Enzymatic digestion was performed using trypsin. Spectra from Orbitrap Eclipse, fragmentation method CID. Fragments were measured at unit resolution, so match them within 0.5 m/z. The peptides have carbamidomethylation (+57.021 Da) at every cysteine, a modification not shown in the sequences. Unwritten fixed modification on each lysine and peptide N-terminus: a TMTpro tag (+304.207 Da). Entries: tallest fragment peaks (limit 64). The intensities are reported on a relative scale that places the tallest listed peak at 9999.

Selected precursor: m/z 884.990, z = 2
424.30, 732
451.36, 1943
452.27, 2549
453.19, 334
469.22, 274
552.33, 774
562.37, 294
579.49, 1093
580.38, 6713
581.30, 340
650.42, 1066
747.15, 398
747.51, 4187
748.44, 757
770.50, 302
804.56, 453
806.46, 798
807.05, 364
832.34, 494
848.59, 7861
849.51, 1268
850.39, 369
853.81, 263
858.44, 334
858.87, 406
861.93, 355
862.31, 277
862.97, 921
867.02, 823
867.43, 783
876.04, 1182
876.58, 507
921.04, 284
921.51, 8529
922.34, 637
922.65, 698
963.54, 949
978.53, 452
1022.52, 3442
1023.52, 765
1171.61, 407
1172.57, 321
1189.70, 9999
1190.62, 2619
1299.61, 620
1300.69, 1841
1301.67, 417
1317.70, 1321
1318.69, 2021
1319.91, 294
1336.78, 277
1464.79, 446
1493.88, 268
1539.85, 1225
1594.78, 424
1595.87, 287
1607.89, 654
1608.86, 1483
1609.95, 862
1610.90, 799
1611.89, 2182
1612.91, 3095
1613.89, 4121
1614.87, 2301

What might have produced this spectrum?
FQPEDTPAQK
Conf.: 0.99
Alternatives: none

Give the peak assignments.
1189.70 = y8+, 921.51 = b5+, 848.59 = y5+, 580.38 = b2+, 747.51 = y4+, 1022.52 = b6+, 452.27 = b1+, 1318.69 = b9+, 451.36 = y1+, 1300.69 = b9-H2O+ or y9-NH3+, 1317.70 = y9+, 849.51 = y5+ 13C, 876.04 = precursor-H2O++, 579.49 = y2+, 650.42 = y3+, 963.54 = y6+, 806.46 = b4+, 552.33 = a2+, 1023.52 = b6+ 13C, 748.44 = y4+ 13C, 424.30 = a1+, 922.34 = b5+ 13C, 1171.61 = y8-H2O+, 581.30 = b2+ 13C, 453.19 = b1+ 13C